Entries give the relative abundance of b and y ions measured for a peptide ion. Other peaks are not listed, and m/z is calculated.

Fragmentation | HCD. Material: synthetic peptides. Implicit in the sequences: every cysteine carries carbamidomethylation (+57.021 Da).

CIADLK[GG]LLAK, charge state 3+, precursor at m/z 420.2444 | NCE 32
147.113: 56 <y1>
166.121: 1 <y3 2+>
218.150: 100 <y2>
222.663: 1 <y4 2+>
274.122: 61 <b2>
331.234: 57 <y3>
345.159: 21 <b3>
400.274: 6 <y6 2+>
408.208: 2 <b6 2+>
444.318: 97 <y4>
460.186: 62 <b4>
573.270: 17 <b5>
686.456: 16 <y5>
799.540: 6 <y6>
815.408: 3 <b6>
914.567: 5 <y7>
985.604: 4 <y8>

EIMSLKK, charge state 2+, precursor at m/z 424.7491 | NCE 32
147.113: 26 <y1>
238.166: 2 <y4 2+>
243.134: 14 <b2>
275.208: 44 <y2>
303.686: 19 <y5 2+>
360.228: 4 <y6 2+>
388.292: 19 <y3>
475.324: 87 <y4>
606.364: 100 <y5>
702.385: 5 <b6>
719.448: 4 <y6>

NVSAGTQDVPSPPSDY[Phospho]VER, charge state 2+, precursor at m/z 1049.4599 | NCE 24
175.119: 3 <y1>
214.119: 4 <b2>
304.162: 2 <y2>
530.257: 4 <b6>
646.260: 1 <y4>
658.315: 3 <b7>
773.342: 12 <b8>
848.319: 2 <y6>
863.870: 2 <y15 2+>
872.411: 45 <b9>
899.388: 3 <y16 2+>
942.904: 11 <y17 2+>
945.371: 3 <y7>
1042.424: 39 <y8>
1056.496: 11 <b11>
1129.456: 4 <y9>
1226.509: 100 <y10>
1325.577: 7 <y11>
1440.604: 5 <y12>

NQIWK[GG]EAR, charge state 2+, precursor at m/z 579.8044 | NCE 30
175.119: 7 <y1>
243.109: 80 <b2>
246.156: 12 <y2>
356.193: 29 <b3>
375.199: 21 <y3>
402.212: 4 <y5 2+>
458.754: 5 <y6 2+>
522.783: 7 <y7 2+>
617.337: 29 <y4>
803.416: 100 <y5>
916.500: 94 <y6>

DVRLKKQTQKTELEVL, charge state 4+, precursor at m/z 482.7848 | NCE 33
132.102: 100 <y1>
215.103: 1 <b2>
231.170: 10 <y2>
370.742: 4 <b6 2+>
371.204: 3 <b3>
434.772: 6 <b7 2+>
442.933: 2 <b11 3+>
480.274: 5 <y8 2+>
484.288: 2 <b4>
485.296: 5 <b8 2+>
485.947: 8 <b12 3+>
523.642: 20 <b13 3+>
549.325: 6 <b9 2+>
566.656: 33 <b14 3+>
599.679: 14 <b15 3+>
602.340: 1 <y5>
612.383: 5 <b5>
613.372: 8 <b10 2+>
663.896: 4 <b11 2+>
728.418: 14 <b12 2+>
740.478: 3 <b6>
784.960: 11 <b13 2+>
849.481: 23 <b14 2+>

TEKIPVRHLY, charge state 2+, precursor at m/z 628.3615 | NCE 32
182.081: 10 <y1>
231.098: 8 <b2>
295.165: 2 <y2>
359.193: 8 <b3>
392.727: 4 <y6 2+>
432.224: 1 <y3>
472.277: 22 <b4>
481.283: 3 <b8 2+>
513.316: 2 <y8 2+>
537.825: 3 <b9 2+>
588.325: 2 <y4>
687.394: 2 <y5>
784.446: 100 <y6>
824.499: 1 <b7>
897.531: 16 <y7>
961.558: 1 <b8>
1025.625: 7 <y8>